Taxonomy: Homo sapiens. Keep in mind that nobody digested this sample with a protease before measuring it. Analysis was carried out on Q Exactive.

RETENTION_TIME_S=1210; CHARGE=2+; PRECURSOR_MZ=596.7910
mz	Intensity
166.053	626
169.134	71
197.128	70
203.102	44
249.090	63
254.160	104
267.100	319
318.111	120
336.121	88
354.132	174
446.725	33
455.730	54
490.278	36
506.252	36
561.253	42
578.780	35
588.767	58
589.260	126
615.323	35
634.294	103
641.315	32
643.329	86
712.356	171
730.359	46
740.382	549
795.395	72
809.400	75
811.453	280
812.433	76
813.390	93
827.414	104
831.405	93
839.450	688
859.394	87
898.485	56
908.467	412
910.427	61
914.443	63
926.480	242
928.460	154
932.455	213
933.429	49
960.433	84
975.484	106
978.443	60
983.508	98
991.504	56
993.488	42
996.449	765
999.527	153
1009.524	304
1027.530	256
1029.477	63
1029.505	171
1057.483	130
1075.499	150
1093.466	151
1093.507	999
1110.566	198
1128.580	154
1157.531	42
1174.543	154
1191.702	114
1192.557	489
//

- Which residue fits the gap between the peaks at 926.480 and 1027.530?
  The separation is 101.050, consistent with threonine (T) at residue mass 101.048.

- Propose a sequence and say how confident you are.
  VPHRSYVSTM[+15.9949]
How sure: almost certain

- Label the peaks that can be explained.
  166.053: y1, 267.100: y2, 354.132: y3, 859.394: y7, 996.449: y8, 1093.507: y9, 197.128: b2, 740.382: b6, 839.450: b7, 926.480: b8, 1027.530: b9, 203.102: y2-CH4SO, 249.090: y2-H2O, 336.121: y3-H2O, 795.395: y7-CH4SO, 932.455: y8-CH4SO, 978.443: y8-H2O, 1029.505: y9-CH4SO, 1075.499: y9-H2O, 908.467: b8-H2O, 1009.524: b9-H2O, 169.134: a2, 811.453: a7, 898.485: a8, 641.315: int(PHRSY)

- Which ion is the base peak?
  m/z 1093.507 corresponds to y9, i.e. the last 9 residues (PHRSYVSTM), charge 1+.

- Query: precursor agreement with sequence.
  A theoretical m/z of 596.7926 puts the error at -2.7 ppm.

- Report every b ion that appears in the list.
  b2, b6, b7, b8 and b9.

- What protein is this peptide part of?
  Fanconi anemia group I protein (FANCI, Q9NVI1), residues 354 to 363.